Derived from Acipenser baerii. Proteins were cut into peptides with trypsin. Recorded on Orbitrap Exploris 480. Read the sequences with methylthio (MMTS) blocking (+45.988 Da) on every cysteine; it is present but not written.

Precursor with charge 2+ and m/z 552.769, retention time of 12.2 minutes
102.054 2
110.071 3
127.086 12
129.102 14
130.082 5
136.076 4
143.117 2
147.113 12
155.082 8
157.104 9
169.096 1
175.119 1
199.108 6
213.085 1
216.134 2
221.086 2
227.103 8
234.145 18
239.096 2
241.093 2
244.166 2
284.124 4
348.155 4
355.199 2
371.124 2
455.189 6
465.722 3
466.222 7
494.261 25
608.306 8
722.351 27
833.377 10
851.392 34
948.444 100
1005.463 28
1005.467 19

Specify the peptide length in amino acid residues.
10 residues.

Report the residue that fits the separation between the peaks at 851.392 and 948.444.
Subtraction gives 97.052, which matches the residue mass of proline (P) (97.053).

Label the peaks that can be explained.
147.113 y1
234.145 y2
494.261 y4
608.306 y5
722.351 y6
851.392 y7
948.444 y8
1005.463 y9
216.134 y2-H2O
833.377 y7-H2O
465.722 y8-H2O²⁺
129.102 a2
127.086 internal GP-CO
155.082 internal GP
199.108 internal PE-CO
227.103 internal PE
284.124 internal GPE
348.155 internal PYS
455.189 internal PENN
102.054 imm(E)
136.076 imm(Y)

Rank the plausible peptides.
VGPENNPYSK
Match confidence: 99%
Alternatives: nothing close